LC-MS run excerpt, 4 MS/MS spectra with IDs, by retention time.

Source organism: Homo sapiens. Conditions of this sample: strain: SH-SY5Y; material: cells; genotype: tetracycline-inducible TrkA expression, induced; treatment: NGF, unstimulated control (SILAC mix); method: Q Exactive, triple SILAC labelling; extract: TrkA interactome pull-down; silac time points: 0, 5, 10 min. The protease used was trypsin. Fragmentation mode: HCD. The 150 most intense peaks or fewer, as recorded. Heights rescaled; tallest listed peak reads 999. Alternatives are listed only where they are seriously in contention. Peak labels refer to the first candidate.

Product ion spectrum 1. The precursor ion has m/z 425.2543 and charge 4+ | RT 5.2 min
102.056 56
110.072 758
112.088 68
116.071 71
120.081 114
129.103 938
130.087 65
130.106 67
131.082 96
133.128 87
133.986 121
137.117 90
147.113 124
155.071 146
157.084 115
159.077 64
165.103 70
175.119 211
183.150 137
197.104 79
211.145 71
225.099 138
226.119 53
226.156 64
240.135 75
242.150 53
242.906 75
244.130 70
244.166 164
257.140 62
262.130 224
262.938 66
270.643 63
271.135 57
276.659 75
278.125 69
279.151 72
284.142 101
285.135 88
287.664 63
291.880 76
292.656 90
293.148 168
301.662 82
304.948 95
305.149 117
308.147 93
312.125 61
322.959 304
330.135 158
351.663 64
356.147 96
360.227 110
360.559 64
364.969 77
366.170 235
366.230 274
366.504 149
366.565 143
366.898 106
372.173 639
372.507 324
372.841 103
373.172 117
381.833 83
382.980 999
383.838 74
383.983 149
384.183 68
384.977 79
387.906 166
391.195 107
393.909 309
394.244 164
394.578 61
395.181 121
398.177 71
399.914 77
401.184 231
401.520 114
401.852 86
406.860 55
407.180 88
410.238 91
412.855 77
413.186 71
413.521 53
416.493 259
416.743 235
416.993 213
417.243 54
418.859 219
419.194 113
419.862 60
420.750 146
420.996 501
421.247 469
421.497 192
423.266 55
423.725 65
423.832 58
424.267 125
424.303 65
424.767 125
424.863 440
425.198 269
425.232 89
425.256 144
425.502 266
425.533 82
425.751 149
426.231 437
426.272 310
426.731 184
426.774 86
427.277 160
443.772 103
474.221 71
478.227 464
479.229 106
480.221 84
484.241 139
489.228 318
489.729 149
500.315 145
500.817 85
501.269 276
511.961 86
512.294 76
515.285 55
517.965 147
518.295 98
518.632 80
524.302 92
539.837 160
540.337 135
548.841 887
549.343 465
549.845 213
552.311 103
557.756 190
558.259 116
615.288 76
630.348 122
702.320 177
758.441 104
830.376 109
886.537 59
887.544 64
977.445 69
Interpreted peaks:
m/z 147.113: y1
m/z 244.166: y2
m/z 630.348: y5
m/z 758.441: y6
m/z 886.537: y7
m/z 443.772: y7^2
m/z 500.315: y8^2
m/z 548.841: y9^2
m/z 366.230: y9^3
m/z 399.914: y10^3
m/z 501.269: b4
m/z 301.662: b5^2
m/z 517.965: b13^3
m/z 129.103: y1-18
m/z 130.087: y1-17
m/z 226.156: y2-18
m/z 242.150: y4-18^2
m/z 539.837: y9-18^2
m/z 240.135: b2-18
m/z 356.147: b3-17
m/z 484.241: b4-17
m/z 292.656: b5-18^2
m/z 293.148: b5-17^2
m/z 420.750: parent-18^4
m/z 420.996: parent-17^4
m/z 373.172: EDK internal
m/z 474.221: EDKT internal
m/z 515.285: KKEE internal
m/z 102.056: imm E
m/z 130.106: y1-18+i
m/z 366.565: y9^3+i
m/z 366.898: y9^3+2i
m/z 421.247: parent-17^4+i
m/z 421.497: parent-17^4+2i
m/z 500.817: y8^2+i
m/z 518.295: b13^3+i
m/z 518.632: b13^3+2i
m/z 540.337: y9-18^2+i
m/z 549.343: y9^2+i
m/z 549.845: y9^2+2i
m/z 887.544: y7+i
Match: KEDKTPIKKEEKPK
Assignment confidence: 0.99
Chemical formula: C75H132N20O24
Error: +9.3 ppm
Species: Homo sapiens
Observed mass: 1696.988 Da
Residues the ladder does not order: K1-K4, E10-K12

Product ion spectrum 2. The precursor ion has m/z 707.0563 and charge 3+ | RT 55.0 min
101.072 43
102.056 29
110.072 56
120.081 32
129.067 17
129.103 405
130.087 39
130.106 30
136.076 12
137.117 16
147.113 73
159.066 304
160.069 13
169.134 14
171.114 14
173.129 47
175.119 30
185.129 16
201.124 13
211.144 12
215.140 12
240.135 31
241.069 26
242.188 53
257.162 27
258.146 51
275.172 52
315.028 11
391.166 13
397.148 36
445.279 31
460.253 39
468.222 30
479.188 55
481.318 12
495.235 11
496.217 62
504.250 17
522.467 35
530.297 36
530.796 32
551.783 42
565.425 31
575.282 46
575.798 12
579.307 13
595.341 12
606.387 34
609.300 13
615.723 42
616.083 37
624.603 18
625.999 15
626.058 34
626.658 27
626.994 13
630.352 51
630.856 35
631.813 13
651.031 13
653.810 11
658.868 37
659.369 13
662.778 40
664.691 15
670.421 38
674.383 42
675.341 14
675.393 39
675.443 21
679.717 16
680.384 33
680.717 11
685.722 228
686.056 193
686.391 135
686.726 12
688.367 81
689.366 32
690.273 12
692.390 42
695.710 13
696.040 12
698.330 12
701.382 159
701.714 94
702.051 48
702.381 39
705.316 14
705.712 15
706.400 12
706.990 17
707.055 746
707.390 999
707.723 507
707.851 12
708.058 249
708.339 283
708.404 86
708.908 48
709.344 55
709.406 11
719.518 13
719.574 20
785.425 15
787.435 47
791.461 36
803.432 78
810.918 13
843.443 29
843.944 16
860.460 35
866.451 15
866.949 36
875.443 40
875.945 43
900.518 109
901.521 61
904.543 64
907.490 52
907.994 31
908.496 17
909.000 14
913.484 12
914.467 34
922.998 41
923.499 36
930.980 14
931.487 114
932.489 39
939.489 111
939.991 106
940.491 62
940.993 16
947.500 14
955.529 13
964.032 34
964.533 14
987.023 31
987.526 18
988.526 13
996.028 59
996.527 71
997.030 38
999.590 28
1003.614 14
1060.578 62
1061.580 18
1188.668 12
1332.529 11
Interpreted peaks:
m/z 147.113: y1
m/z 275.172: y2
m/z 445.279: y4
m/z 674.383: y6
m/z 803.432: y7
m/z 931.487: y8
m/z 530.297: y9^2
m/z 630.352: y11^2
m/z 810.918: y14^2
m/z 875.443: y15^2
m/z 939.489: y16^2
m/z 626.658: y16^3
m/z 996.028: y17^2
m/z 242.188: b2
m/z 860.460: b7
m/z 947.500: b8
m/z 1060.578: b9
m/z 1188.668: b10
m/z 658.868: b11^2
m/z 866.451: b15^2
m/z 922.998: b16^2
m/z 987.023: b17^2
m/z 129.103: y1-18
m/z 130.087: y1-17
m/z 257.162: y2-18
m/z 258.146: y2-17
m/z 785.425: y7-18
m/z 913.484: y8-18
m/z 914.467: y8-17
m/z 907.490: y16-64^2
m/z 930.980: y16-17^2
m/z 964.032: y17-64^2
m/z 481.318: b4-18
m/z 843.443: b7-17
m/z 685.722: parent-64^3
m/z 701.382: parent-17^3
m/z 707.055: parent^3
m/z 504.250: KEVM[Oxidation] internal
m/z 101.072: imm Q
m/z 102.056: imm E
m/z 130.106: y1-18+i
m/z 530.796: y9^2+i
m/z 626.994: y16^3+i
m/z 630.856: y11^2+i
m/z 659.369: b11^2+i
m/z 686.056: parent-64^3+i
m/z 686.391: parent-64^3+2i
m/z 686.726: parent-64^3+3i
m/z 701.714: parent-17^3+i
m/z 702.051: parent-17^3+2i
m/z 702.381: parent-17^3+3i
m/z 707.390: parent^3+i
m/z 707.723: parent^3+2i
m/z 708.058: parent^3+3i
m/z 875.945: y15^2+i
m/z 907.994: y16-64^2+i
m/z 908.496: y16-64^2+2i
m/z 909.000: y16-64^2+3i
m/z 923.499: b16^2+i
m/z 932.489: y8+i
m/z 939.991: y16^2+i
m/z 940.491: y16^2+2i
m/z 940.993: y16^2+3i
m/z 964.533: y17-64^2+i
m/z 987.526: b17^2+i
m/z 996.527: y17^2+i
m/z 997.030: y17^2+2i
m/z 1061.580: b9+i
Match: KLKEVM[Oxidation]DSLKQETQGLQK
Assignment confidence: 0.99
Chemical formula: C90H159N25O31S
Error: +5.5 ppm
Species: Homo sapiens
Observed mass: 2118.147 Da
Residues the ladder does not order: V5-D7, T13-Q14

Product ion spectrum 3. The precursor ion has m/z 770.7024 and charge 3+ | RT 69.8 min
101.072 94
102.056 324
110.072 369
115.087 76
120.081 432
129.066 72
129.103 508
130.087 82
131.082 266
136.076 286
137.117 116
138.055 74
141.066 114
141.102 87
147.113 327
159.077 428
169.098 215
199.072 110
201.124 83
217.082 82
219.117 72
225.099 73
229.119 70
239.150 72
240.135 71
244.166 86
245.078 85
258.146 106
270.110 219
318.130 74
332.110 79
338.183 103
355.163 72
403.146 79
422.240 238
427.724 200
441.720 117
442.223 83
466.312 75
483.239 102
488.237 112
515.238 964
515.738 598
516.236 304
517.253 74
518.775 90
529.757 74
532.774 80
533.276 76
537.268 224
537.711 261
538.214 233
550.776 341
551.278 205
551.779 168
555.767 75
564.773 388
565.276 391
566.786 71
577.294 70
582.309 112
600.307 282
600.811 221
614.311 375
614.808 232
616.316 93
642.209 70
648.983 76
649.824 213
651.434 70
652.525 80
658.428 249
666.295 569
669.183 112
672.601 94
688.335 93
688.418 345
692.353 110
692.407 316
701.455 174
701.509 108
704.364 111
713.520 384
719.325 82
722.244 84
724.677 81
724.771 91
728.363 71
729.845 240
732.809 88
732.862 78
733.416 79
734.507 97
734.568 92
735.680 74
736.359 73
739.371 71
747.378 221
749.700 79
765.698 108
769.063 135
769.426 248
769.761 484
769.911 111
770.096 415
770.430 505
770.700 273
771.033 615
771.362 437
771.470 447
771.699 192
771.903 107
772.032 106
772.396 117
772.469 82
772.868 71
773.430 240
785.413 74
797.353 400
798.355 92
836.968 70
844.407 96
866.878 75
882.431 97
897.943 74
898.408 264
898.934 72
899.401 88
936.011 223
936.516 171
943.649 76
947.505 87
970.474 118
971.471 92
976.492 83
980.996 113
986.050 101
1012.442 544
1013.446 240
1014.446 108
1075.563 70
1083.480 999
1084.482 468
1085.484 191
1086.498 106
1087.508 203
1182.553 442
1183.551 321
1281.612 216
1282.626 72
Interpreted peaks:
m/z 147.113: y1
m/z 422.240: y3
m/z 537.268: y4
m/z 797.353: y6
m/z 898.408: y7
m/z 1012.442: y8
m/z 1083.480: y9
m/z 1182.553: y10
m/z 1281.612: y11
m/z 159.077: b2
m/z 403.146: b4
m/z 882.431: b8
m/z 441.720: b8^2
m/z 515.238: b9^2
m/z 564.773: b10^2
m/z 614.311: b11^2
m/z 649.824: b12^2
m/z 129.103: y1-18
m/z 130.087: y1-17
m/z 258.146: y2-17
m/z 141.066: b2-18
m/z 270.110: b3-18
m/z 555.767: b10-18^2
m/z 131.082: a2
m/z 770.700: parent^3
m/z 199.072: SE-18 internal
m/z 201.124: DL-28 internal
m/z 217.082: SE internal
m/z 229.119: DL internal
m/z 245.078: ED internal
m/z 332.110: SED internal
m/z 483.239: HM[Oxidation]VV internal
m/z 101.072: imm Q
m/z 102.056: imm E
m/z 110.072: imm H
m/z 120.081: imm F
m/z 442.223: b8^2+i
m/z 515.738: b9^2+i
m/z 516.236: b9^2+2i
m/z 565.276: b10^2+i
m/z 614.808: b11^2+i
m/z 771.033: parent^3+i
m/z 771.362: parent^3+2i
m/z 771.699: parent^3+3i
m/z 798.355: y6+i
m/z 1013.446: y8+i
m/z 1014.446: y8+2i
m/z 1084.482: y9+i
m/z 1085.484: y9+2i
m/z 1183.551: y10+i
m/z 1282.626: y11+i
Match: ASEDLKTHM[Oxidation]VVANTMEDFQK
Assignment confidence: 0.99
Chemical formula: C97H156N26O35S2
Error: +8.0 ppm
Species: Homo sapiens
Observed mass: 2309.085 Da
Residues the ladder does not order: A1-S2, E3-D4, L5-H8, M15-E16, F18-Q19

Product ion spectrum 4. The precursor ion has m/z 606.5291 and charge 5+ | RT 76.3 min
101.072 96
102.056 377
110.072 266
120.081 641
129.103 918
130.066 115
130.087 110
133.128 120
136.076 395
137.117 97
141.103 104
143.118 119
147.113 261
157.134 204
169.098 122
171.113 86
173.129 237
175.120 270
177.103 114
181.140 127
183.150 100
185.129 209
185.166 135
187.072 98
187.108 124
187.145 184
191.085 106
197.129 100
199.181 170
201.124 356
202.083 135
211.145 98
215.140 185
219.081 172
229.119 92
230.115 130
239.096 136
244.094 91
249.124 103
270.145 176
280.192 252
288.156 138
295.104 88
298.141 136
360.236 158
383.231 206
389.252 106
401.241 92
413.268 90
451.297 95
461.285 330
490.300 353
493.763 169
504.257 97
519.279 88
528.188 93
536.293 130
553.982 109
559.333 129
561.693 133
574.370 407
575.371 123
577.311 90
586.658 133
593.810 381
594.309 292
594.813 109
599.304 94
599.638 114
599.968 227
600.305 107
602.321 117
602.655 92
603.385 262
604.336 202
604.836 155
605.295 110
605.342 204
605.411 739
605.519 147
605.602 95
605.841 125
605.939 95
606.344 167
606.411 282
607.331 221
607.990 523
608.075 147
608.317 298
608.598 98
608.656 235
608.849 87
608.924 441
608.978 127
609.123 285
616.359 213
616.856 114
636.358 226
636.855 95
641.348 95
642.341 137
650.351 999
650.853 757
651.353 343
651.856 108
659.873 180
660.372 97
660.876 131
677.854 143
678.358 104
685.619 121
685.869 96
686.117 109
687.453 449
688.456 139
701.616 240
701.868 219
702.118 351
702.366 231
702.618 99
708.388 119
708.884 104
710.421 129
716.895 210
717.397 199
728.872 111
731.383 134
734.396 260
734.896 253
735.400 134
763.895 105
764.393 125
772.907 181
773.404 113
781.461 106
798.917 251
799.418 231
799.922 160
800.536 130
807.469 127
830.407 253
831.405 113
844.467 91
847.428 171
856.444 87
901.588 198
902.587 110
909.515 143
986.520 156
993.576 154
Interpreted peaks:
m/z 175.120: y1
m/z 360.236: y3
m/z 461.285: y4
m/z 574.370: y5
m/z 687.453: y6
m/z 800.536: y7
m/z 901.588: y8
m/z 451.297: y8^2
m/z 559.333: y10^2
m/z 616.359: y11^2
m/z 659.873: y12^2
m/z 716.895: y13^2
m/z 577.311: y16^3
m/z 830.407: b7
m/z 536.293: b9^2
m/z 593.810: b10^2
m/z 650.351: b11^2
m/z 734.396: b13^2
m/z 798.917: b14^2
m/z 599.968: b16^3
m/z 708.388: y13-17^2
m/z 772.907: y14-17^2
m/z 641.348: b11-18^2
m/z 847.428: b15-17^2
m/z 298.141: PAE internal
m/z 102.056: imm E
m/z 575.371: y5+i
m/z 594.309: b10^2+i
m/z 594.813: b10^2+2i
m/z 600.305: b16^3+i
m/z 616.856: y11^2+i
m/z 650.853: b11^2+i
m/z 651.353: b11^2+2i
m/z 651.856: b11^2+3i
m/z 660.372: y12^2+i
m/z 660.876: y12^2+2i
m/z 688.456: y6+i
m/z 708.884: y13-17^2+i
m/z 717.397: y13^2+i
m/z 734.896: b13^2+i
m/z 735.400: b13^2+2i
m/z 773.404: y14-17^2+i
m/z 799.418: b14^2+i
m/z 799.922: b14^2+2i
m/z 831.405: b7+i
m/z 902.587: y8+i
Match: IREESNTKIDLPAENSNSETIIITGKR
Assignment confidence: 0.99
Chemical formula: C127H218N38O47
Error: +8.4 ppm
Species: Homo sapiens
Observed mass: 3027.609 Da
Residues the ladder does not order: I1-T7, K8-I9, P12-A13, S18-E19, G25-K26